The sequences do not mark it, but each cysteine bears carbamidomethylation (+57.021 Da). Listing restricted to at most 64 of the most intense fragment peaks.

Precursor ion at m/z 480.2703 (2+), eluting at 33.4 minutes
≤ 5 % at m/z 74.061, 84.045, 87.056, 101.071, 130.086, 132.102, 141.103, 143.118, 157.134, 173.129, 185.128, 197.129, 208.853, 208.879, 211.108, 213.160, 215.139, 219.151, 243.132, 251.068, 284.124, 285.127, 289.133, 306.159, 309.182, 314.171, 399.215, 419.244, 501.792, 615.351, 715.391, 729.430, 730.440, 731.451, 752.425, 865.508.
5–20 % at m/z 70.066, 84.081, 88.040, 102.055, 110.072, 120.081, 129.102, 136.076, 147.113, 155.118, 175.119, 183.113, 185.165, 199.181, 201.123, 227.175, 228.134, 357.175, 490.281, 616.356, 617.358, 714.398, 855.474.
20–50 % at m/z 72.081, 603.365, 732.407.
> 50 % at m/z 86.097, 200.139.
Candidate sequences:
1. NIELAIMR, very high, 99%
Modifications: none | Chemical formula: C41H74N12O12S | Share of listed intensity explained: 54% | Cleavages seen: 6 of 7 | Source protein: Proteasome subunit alpha type (pdam_00017380, A0A3M6UKC8) | Measured neutral mass: 958.526 Da
Fragment ions: 86.097: Imm-L/I | 200.139: a2 | 732.407: y6 | 603.365: y5 | 228.134: b2 | 175.119: y1 | 490.281: y4 | 357.175: b3 | 714.398: y6-18 | 102.055: Imm-E | 419.244: y3 | 84.045: Imm-E-18 | 87.056: a1 | 243.132: internal IE | 157.134: internal LA-28 | 215.139: internal IE-28 | 314.171: internal ELA | 289.133: y2-17 | 306.159: y2 | 211.108: b2-17 | 185.128: internal LA

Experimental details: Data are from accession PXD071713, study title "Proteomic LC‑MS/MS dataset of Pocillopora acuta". Taxon: Pocillopora acuta. Conditions of this sample: material: whole larvae (pool of 10); time: stage 4 settler. Protein digestion was performed with trypsin. Setup: Q Exactive HF, HCD.